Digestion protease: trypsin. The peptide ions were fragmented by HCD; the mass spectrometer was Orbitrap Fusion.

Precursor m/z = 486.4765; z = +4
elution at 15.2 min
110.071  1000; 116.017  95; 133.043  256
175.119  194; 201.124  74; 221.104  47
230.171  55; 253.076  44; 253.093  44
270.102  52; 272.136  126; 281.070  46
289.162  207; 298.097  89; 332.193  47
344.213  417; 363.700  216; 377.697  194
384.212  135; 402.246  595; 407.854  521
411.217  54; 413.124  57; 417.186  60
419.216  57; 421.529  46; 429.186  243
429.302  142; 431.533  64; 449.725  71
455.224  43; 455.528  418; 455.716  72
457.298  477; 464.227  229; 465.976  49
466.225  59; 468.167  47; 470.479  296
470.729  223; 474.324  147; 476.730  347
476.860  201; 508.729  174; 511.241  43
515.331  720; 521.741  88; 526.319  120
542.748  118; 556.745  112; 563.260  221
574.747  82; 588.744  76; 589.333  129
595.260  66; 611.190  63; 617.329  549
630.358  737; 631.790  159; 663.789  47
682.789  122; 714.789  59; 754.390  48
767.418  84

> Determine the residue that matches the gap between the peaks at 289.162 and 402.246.
That is a gap of 113.084, so it matches leucine or isoleucine (L/I) (residue mass 113.084).

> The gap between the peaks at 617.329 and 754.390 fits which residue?
Observed 137.061, residue mass 137.059, matched to histidine (H).

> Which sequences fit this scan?
* [TMT6plex]-NLC[Carbamidomethyl]HM[Oxidation]DC[Carbamidomethyl]HDLLNR	99%

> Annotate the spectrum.
H immonium	110.071
C(cam) immonium	133.043
y1	175.119
tag ion	230.171
internal HD	253.093
internal C[Carbamidomethyl]H-CO	270.102
y2-NH3	272.136
y2	289.162
internal C[Carbamidomethyl]H	298.097
b1	344.213
b4^2+	377.697
y6^2+	384.212
y3	402.246
internal DC[Carbamidomethyl]H	413.124
a2	429.302
y7-H2O^2+	455.224
y7-NH3^2+	455.716
b2	457.298
y7^2+	464.227
prec-CH4SO^4+	470.479
prec-CH4SO^4+ iso1	470.729
b9^3+	476.860
b6^2+	508.729
y4	515.331
y8^2+	521.741
y9-CH4SO^2+	563.260
b7^2+	588.744
a3	589.333
y9^2+	595.260
b3	617.329
y5	630.358
y10-CH4SO^2+	631.790
y10^2+	663.789
b9^2+	714.789
b4	754.390
y6	767.418